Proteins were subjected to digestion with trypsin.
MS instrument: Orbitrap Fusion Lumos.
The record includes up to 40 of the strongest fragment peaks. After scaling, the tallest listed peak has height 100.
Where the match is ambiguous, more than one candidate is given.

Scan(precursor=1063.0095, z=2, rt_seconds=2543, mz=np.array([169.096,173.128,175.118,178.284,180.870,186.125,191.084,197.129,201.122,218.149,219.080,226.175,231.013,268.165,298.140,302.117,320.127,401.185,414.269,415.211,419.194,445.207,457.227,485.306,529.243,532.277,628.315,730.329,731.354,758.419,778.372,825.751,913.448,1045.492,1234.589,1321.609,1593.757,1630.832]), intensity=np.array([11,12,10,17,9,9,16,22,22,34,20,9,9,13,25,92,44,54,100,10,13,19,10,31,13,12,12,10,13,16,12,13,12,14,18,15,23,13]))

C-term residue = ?
Lysine, written K.

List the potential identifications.
SMTVISNASC[Carbamidomethyl]TTNC[Carbamidomethyl]LAPVAK, high, 99%

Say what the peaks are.
218.149 is y2, 414.269 is y4, 485.306 is y5, 758.419 is y7, 1234.589 is y11, 1321.609 is y12, 219.080 is b2, 320.127 is b3, 419.194 is b4, 532.277 is b5, 201.122 is y2-NH3, 302.117 is b3-H2O, 401.185 is b4-H2O, 191.084 is a2, 169.096 is internal-AP, 197.129 is internal-PV, 268.165 is internal-APV

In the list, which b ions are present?
b2, b3, b4 and b5.

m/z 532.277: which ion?
Assignment for m/z 532.277: b5, i.e. the first 5 residues (SMTVI), charge 1+.

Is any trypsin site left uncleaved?
No.